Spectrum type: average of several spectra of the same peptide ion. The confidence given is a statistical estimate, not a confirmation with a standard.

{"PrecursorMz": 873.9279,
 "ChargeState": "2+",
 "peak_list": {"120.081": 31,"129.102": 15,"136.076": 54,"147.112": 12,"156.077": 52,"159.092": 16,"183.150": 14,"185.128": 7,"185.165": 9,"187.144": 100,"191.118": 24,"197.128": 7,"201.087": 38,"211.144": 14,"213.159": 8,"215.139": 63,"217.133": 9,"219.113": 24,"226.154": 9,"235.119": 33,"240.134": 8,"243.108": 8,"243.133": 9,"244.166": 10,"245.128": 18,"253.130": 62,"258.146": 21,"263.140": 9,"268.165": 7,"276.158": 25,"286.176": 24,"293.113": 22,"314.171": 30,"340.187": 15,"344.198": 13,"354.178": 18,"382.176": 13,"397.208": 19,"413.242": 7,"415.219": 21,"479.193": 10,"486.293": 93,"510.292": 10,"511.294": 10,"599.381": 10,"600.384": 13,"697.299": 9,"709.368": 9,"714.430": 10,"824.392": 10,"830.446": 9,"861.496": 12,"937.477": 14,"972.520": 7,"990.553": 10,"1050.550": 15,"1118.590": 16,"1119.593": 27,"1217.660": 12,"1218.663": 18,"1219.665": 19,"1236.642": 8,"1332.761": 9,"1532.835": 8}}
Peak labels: {"120.081": "imm. F", "136.076": "imm. Y", "156.077": "y1", "159.092": "imm. W", "191.118": "a2", "219.113": "b2", "235.119": "y2-H2O", "253.130": "y2", "354.178": "y3", "382.176": "b3", "479.193": "int YEW", "697.299": "b5", "709.368": "y6", "824.392": "y7", "937.477": "y8", "1050.550": "y9", "1236.642": "y10"}
Sequences that fit:
1) AFYEWLLDNQLTPH - 0.99
Formula: C83H115N19O23
Calculated monoisotopic mass: 1745.8413 Da
Share of listed intensity explained: 32%
Backbone bonds with an ion: 10 of 13
From protein: Stringent starvation protein B (sspB, P0AFZ3)
Residues: 16-29
Taxon: Escherichia coli
Order not fixed by the main ion series: A1-F2, N9-L11

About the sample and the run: The specimen is from Escherichia coli. Fragmentation by HCD.